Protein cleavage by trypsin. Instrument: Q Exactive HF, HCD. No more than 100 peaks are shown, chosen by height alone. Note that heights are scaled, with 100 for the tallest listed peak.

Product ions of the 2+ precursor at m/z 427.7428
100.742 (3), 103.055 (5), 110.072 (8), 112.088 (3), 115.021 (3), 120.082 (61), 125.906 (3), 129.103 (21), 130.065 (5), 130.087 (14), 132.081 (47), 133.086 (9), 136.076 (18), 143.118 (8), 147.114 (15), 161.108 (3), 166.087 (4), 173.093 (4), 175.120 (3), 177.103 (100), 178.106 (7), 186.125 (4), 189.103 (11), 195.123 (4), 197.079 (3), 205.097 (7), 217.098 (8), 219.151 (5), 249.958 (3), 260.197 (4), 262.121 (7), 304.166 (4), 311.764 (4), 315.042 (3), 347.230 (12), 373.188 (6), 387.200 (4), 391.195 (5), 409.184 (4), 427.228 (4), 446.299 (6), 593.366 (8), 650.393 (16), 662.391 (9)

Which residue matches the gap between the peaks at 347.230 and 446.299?
The gap amounts to 99.069; the matching residue is valine (V) at residue mass 99.068.

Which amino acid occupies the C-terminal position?
Lysine [K].

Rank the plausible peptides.
[Carbamidomethyl]-FGFVSLK
Match confidence: probable

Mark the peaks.
imm F = 120.08, y1-H2O = 129.10, y1-NH3 = 130.09, y1 = 147.11, a1 = 177.10, a1 iso1 = 178.11, b1 = 205.10, y2 = 260.20, b2 = 262.12, GFV internal = 304.17, y3 = 347.23, GFVS internal = 391.20, b3 = 409.18, y4 = 446.30, y5 = 593.37, y6 = 650.39

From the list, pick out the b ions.
b1, b2 and b3.

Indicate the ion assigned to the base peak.
The annotation at m/z 177.103 is a1, which stands for the first residue (F), charge 1+, minus CO.

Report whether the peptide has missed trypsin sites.
Count: 0.